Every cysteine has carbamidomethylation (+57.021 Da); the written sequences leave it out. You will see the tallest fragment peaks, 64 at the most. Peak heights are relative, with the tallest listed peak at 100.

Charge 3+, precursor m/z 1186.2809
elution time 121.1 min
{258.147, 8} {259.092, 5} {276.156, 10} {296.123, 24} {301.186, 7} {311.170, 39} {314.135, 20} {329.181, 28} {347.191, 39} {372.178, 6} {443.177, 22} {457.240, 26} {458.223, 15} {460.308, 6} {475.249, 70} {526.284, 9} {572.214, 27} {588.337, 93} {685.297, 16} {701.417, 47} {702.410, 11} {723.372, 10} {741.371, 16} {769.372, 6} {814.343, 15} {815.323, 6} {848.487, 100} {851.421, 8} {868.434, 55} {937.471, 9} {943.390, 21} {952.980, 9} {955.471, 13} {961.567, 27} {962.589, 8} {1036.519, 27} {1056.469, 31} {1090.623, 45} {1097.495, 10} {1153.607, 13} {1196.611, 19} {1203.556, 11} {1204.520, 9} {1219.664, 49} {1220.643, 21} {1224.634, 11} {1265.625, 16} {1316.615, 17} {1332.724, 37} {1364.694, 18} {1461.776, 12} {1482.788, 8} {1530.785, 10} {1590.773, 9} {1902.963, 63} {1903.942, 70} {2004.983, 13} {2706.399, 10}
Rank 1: NTLPDTVLENVSVVATPSEEELEELFIIQAEK
Conf.: almost certain
Other contenders: n/a
Molecular formula: C157H254N36O57; Precursor mass error: +3.5 ppm; Explained intensity: 70%; Backbone bonds with an ion: 16 of 31; Precursor neutral mass: 3555.821 Da
Annotation:
* 258.15 = y2-H2O
* 259.09 = EE internal
* 276.16 = y2
* 296.12 = PDT-H2O internal
* 301.19 = a3
* 311.17 = b3-H2O
* 314.14 = PDT internal
* 329.18 = b3
* 347.19 = y3
* 372.18 = EEL internal
* 443.18 = PSEE internal
* 457.24 = y4-H2O
* 458.22 = y4-NH3
* 475.25 = y4
* 526.28 = PDTVL internal
* 572.21 = PSEEE internal
* 588.34 = y5
* 685.30 = PSEEEL internal
* 701.42 = y6
* 723.37 = b7-H2O
* 741.37 = b7
* 848.49 = y7
* 851.42 = y14-H2O 2+
* 961.57 = y8
* 1090.62 = y9
* 1196.61 = b11
* 1219.66 = y10
* 1265.63 = b12-H2O
* 1332.72 = y11
* 1364.69 = b13-H2O
* 1461.78 = y12
* 1903.94 = y16
* 2004.98 = y17

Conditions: Organism of origin: Sordaria macrospora. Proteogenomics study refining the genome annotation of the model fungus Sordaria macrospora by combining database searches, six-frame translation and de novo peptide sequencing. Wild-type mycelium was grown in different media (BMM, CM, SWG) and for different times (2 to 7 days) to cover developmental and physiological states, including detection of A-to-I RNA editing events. Experimental condition: strain: R19027 (wild type); genotype: wild type; genome: PRJNA391581; material: mycelium; time: 7 days; medium: BMM liquid medium; method: trypsin digestion, pH 8. The protease used was trypsin.